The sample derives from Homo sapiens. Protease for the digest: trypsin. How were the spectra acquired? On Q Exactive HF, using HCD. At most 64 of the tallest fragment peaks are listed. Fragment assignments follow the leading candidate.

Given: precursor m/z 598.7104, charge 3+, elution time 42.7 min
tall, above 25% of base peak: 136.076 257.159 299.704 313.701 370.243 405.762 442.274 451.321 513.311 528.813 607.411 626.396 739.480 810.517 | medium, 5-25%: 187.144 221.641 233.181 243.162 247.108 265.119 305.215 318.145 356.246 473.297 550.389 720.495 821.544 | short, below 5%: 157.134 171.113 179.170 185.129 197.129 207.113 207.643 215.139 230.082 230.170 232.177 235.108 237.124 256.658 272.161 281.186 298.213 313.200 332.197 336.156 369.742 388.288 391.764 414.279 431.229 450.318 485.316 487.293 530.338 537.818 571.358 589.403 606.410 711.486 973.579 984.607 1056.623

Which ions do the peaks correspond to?
451.321 y1; 550.389 y2; 607.411 y3; 720.495 y4; 821.544 y5; 984.607 y6; 442.274 b1; 221.641 b1(2+); 513.311 b2; 257.159 b2(2+); 626.396 b3; 313.701 b3(2+); 739.480 b4; 370.243 b4(2+); 810.517 b5; 405.762 b5(2+); 973.579 b6; 487.293 b6(2+); 537.818 b7(2+); 589.403 y3-H2O; 1056.623 b7-H2O; 528.813 b7-H2O(2+); 414.279 a1; 485.316 a2; 711.486 a4; 157.134 int AL-CO; 171.113 int LG; 185.129 int AL; 187.144 int TL-CO; 197.129 int TL-H2O; 207.113 int AY-CO; 215.139 int TL; 235.108 int AY; 237.124 int YT-CO; 247.108 int YT-H2O; 265.119 int YT; 272.161 int TLG; 298.213 int ALL; 318.145 int AYT-H2O; 336.156 int AYT; 136.076 Imm-Y; 305.215 tag ion

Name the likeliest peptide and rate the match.
(tmtpro)-HALLAYTLGVK(tmtpro)
Chance of being right: 99%

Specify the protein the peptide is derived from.
Elongation factor 1-alpha 1 (EEF1A1, P68104), residues 136 to 146; number of other genes with the same peptide: 2.

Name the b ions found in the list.
b1, b2, b3, b4, b5, b6 and b7.